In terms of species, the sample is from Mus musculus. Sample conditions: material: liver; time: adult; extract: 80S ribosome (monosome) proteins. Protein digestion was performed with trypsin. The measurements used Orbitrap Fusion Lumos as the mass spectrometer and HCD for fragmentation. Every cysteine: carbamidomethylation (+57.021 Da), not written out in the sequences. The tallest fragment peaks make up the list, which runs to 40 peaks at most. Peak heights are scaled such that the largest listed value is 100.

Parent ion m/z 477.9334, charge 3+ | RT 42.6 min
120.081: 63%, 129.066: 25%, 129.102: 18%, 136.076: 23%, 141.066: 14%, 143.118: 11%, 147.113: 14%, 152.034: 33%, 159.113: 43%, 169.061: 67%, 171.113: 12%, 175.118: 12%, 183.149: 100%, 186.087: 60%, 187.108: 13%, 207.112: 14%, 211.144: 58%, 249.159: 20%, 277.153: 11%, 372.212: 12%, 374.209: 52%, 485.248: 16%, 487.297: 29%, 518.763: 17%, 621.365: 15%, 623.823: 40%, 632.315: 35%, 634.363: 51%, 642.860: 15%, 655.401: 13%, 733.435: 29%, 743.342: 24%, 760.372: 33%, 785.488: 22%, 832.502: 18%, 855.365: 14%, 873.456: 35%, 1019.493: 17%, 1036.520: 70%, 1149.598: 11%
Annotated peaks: y1 +R 175.118, y3 +AQ 374.209, y4 +I 487.297, y5 +F 634.363, y6 +V 733.435, y7 +V 832.502, y11²⁺ 642.860, a2 207.112, F immonium 120.081
Shortlist:
* FSGK(+43.01)HVVFIAQR [80%]
* (+43.01)-FSGKHVVFIAQR [5%]
The fragments leave the site open.
Source protein: Small ribosomal subunit protein eS7 (Rps7, P62082); Protein positions: 87-98; Organism: Mus musculus; Measured neutral mass: 1430.778 Da